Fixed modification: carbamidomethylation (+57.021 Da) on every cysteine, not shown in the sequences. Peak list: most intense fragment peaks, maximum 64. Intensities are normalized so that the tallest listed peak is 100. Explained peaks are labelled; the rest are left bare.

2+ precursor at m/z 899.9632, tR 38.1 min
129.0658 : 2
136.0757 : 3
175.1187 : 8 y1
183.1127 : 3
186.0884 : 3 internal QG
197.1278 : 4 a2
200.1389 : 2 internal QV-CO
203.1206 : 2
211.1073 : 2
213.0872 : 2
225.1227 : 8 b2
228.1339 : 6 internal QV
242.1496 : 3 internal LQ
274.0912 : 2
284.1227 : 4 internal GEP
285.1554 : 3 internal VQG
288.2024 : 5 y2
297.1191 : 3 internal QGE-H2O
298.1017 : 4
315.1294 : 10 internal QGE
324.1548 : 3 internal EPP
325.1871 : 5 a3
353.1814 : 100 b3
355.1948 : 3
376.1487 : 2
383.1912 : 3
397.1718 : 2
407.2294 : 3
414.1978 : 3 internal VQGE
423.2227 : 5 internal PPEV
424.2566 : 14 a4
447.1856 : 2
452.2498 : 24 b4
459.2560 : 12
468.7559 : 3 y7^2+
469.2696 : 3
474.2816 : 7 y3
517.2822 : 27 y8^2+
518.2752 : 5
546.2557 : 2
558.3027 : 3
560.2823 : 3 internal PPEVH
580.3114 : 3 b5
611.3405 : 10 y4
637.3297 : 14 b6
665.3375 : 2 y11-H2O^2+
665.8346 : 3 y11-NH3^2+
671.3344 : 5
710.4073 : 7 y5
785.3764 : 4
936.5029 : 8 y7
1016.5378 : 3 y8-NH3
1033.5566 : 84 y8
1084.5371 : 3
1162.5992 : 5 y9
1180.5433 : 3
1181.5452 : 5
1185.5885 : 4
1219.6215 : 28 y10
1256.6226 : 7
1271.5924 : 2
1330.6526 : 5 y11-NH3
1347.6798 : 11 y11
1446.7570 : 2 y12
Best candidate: [Gln->pyro-Glu]-QLQVQGEPPEVHWLR
Reliability: very high, 99%
Other possibilities: none
Modified residues: cyclisation to pyroglutamate on the N-terminus
Molecular formula: C82H123N23O23
Theoretical neutral mass: 1797.9162 Da
Precursor error: -2.4 ppm
Matched intensity: 82%
Bonds covered: 12 of 14
Protein's organism: Homo sapiens
Measured neutral mass: 1797.912 Da
Order not shown by the fragments: Q1-L2, P9-E10

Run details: Material from Homo sapiens was analysed. The data were collected using HCD fragmentation.